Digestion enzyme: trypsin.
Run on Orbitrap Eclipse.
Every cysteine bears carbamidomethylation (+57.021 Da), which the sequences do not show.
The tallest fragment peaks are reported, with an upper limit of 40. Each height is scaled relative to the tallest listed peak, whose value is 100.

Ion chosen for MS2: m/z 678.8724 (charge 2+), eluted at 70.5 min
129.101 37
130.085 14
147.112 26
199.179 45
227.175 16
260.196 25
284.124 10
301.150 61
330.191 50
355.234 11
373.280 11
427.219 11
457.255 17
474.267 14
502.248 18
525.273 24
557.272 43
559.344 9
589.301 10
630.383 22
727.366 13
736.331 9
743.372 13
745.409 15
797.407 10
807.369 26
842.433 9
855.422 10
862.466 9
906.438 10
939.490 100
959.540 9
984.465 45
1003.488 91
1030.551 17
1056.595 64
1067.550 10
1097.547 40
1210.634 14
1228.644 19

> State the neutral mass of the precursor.
Neutral mass = 2 × (m/z − 1.00728) = 1355.730 Da.

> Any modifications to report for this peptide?
No.

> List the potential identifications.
{"KGDPTLDAGELLK": 0.99}

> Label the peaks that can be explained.
- y1-18, 129.10
- y1-17, 130.09
- y1, 147.11
- y2, 260.20
- b3-17, 284.12
- b3, 301.15
- y3, 373.28
- int(DPTL), 427.22
- y5, 559.34
- y6, 630.38
- b7, 727.37
- y7, 745.41
- b9, 855.42
- y9, 959.54
- b10, 984.47
- y10, 1056.60
- b11, 1097.55
- b12, 1210.63
- y12, 1228.64
Likely co-fragmented peptide: LIQPVAM(ox)DEGLR, charge 2, m/z 679.36; its peaks: b2 227.18, b3 355.23, y4 474.27, y6 736.33, y7 807.37, y8 906.44, y9 1003.49